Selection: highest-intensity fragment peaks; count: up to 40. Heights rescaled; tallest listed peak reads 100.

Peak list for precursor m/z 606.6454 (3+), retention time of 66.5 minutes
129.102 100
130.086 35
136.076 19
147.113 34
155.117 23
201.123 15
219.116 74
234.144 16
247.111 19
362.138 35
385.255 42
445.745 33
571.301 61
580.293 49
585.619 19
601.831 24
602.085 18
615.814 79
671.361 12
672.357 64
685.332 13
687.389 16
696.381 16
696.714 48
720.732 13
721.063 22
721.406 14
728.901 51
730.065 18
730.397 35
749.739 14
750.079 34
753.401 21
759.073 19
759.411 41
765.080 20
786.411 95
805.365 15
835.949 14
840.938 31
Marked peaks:
136.08  Y immonium
219.12  a2
247.11  b2
362.14  b3
385.26  y3
445.75  y7 2+
580.29  y10 2+
615.81  y11 2+
672.36  y12 2+
728.90  y13 2+
786.41  y14 2+
835.95  y15 2+
Sequences that fit: {"M[Oxidation]VDLLAGPDAYRDLPR": "99%"}
Formula: C79H128N22O25S | Calculated monoisotopic mass: 1816.9142 Da | Mass error: +0.1 ppm | Matched intensity: 43% | Bond coverage: 8 of 15 | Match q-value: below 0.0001 | Protein match: Mitochondrial tRNA methylthiotransferase CDK5RAP1 (Cdk5rap1, Q8BTW8) | Residues: 197-212 | Neutral mass: 1816.914 Da | Residues the ladder does not order: G7-D9, A10-D13, L14-R16

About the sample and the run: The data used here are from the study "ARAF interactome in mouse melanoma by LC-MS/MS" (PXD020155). Source organism: Mus musculus. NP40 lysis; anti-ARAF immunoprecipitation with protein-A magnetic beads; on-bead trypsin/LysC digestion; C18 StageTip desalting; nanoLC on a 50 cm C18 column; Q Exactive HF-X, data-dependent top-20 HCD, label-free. The protein sample was treated with trypsin for digestion. The mass spectrometer used was Q Exactive HF-X, with HCD as the fragmentation method.